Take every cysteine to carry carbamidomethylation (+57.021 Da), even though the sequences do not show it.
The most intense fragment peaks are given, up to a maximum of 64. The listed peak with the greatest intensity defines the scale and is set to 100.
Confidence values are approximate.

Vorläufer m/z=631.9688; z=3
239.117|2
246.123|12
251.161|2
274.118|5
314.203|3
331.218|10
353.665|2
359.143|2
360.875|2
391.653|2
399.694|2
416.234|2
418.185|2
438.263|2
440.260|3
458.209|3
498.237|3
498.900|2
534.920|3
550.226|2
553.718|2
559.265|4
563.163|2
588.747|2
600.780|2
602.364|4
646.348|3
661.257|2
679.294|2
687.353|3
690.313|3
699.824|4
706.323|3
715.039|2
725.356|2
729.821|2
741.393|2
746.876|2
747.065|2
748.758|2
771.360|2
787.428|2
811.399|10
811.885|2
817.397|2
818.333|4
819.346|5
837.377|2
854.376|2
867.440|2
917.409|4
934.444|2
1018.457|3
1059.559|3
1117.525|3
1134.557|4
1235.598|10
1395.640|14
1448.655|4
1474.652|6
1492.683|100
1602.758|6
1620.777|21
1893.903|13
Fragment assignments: y(12) = 1492.683; y(13) = 1620.777; y(11) = 1395.640; a(2) = 246.123; y(2) = 331.218; y(10) = 1235.598; y(12)-H2O = 1474.652; y(13)-H2O = 1602.758; b(2) = 274.118; y(7)-NH3 = 917.409; y(9)-NH3^2+ = 559.265; b(12) = 1448.655; y(6)-NH3 = 818.333; y(9) = 1134.557; y(9)-NH3 = 1117.525; y(5) = 706.323; y(8)-NH3 = 1018.457; y(5)^2+ = 353.665; y(14)^2+ = 867.440; y(7) = 934.444; y(6)^2+ = 418.185
Sequence: CLKPCTVTVEEMDRR
Estimated confidence: 99%
Modified residues: only the fixed ones
Elemental formula: C76H132N24O26S3
Monoisotopic mass: 1892.8907 Da
Intensity explained: 65%
Cleavages seen: 11 of 14
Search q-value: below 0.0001
Neutral mass: 1892.885 Da
Order not fixed by the main ion series: V7-T8, E11-M12

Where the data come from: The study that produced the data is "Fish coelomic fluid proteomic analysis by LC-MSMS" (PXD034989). The protein sample was treated with trypsin for digestion. Instrument used: timsTOF Pro.